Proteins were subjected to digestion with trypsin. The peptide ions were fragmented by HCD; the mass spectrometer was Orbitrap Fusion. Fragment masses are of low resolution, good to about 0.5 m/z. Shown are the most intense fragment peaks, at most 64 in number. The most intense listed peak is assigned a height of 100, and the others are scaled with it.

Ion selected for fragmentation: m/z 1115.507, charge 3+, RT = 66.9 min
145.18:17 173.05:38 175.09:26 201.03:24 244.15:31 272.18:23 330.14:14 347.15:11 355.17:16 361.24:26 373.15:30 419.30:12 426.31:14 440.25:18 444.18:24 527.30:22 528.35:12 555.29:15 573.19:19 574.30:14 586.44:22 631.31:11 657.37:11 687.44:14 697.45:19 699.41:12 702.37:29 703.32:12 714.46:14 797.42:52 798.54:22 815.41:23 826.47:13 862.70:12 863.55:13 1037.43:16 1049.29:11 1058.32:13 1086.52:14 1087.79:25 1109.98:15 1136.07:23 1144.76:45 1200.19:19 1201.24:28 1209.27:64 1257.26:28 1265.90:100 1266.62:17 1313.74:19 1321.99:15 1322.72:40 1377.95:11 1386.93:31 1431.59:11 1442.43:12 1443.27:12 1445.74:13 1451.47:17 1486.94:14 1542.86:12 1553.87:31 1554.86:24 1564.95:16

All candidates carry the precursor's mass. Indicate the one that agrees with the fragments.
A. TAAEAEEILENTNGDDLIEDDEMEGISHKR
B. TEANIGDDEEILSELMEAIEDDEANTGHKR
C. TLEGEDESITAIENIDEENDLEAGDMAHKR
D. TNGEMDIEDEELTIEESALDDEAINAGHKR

Option A.

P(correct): 99%
Marked peaks:
ion	m/z
a2	145.18
b2	173.05
y1	175.09
b3	244.15
b4-H2O	355.17
b4	373.15
y3	440.25
b5	444.18
y4	527.30
b6-H2O	555.29
b6	573.19
b11^2	586.44
y6	697.45
b7	702.37
b7 M+1	703.32
b8-H2O	797.42
b8-H2O M+1	798.54
b8	815.41
y7	826.47
y18^2	1037.43
y28^3	1058.32
y9	1086.52
y19^2	1087.79
y20^2	1144.76
y21-H2O^2	1200.19
y21^2	1209.27
y22^2	1265.90
y23^2	1321.99
y24^2	1386.93
y12	1445.74
y25^2	1451.47
y26^2	1486.94